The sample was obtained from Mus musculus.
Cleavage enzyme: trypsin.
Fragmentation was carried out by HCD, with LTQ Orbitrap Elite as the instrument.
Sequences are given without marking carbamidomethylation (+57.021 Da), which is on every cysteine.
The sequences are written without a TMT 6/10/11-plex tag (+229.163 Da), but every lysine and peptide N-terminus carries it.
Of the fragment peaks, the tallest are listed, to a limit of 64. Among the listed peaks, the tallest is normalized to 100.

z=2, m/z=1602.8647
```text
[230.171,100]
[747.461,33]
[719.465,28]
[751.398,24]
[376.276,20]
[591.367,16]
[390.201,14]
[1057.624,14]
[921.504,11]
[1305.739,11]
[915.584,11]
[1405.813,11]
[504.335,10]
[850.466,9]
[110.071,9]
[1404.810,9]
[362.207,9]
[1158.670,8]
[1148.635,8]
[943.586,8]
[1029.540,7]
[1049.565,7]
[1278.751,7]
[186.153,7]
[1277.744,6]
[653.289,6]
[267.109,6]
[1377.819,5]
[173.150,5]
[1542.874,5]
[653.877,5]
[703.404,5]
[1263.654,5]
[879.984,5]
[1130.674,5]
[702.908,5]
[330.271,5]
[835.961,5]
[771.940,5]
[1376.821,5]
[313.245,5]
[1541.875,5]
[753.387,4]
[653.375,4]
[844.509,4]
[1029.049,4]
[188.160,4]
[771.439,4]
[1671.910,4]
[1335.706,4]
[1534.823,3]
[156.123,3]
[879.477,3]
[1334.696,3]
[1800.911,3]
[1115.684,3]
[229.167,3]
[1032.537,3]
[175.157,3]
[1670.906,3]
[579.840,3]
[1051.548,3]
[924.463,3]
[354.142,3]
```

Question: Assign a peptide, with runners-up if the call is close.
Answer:
1. CKPVNTFVHESLADVQAVCSQK, 99%

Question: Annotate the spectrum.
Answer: 230.171 (intact tag), 747.461 (b2), 719.465 (a2), 751.398 (y4), 376.276 (y1), 591.367 (y3), 390.201 (b1), 1057.624 (b5), 921.504 (y6), 1305.739 (b7), 915.584 (a4), 1405.813 (b8 M+1), 504.335 (y2), 850.466 (y5), 110.071 (immonium H), 1404.810 (b8), 362.207 (a1), 1158.670 (b6), 1148.635 (y8), 943.586 (b4), 1049.565 (y7), 1278.751 (a7 M+1), 1277.744 (a7), 267.109 (HE internal), 1377.819 (a8 M+1), 1542.874 (b9 M+1), 1263.654 (y9), 879.984 (b11 2+ M+1), 1130.674 (a6), 1376.821 (a8), 1541.875 (b9), 844.509 (b3), 1029.049 (b14 2+), 1671.910 (b10 M+1), 1335.706 (y10 M+1), 1534.823 (y12), 879.477 (b11 2+), 1334.696 (y10), 1800.911 (y14), 1032.537 (y7-NH3), 1670.906 (b10), 354.142 (HES internal)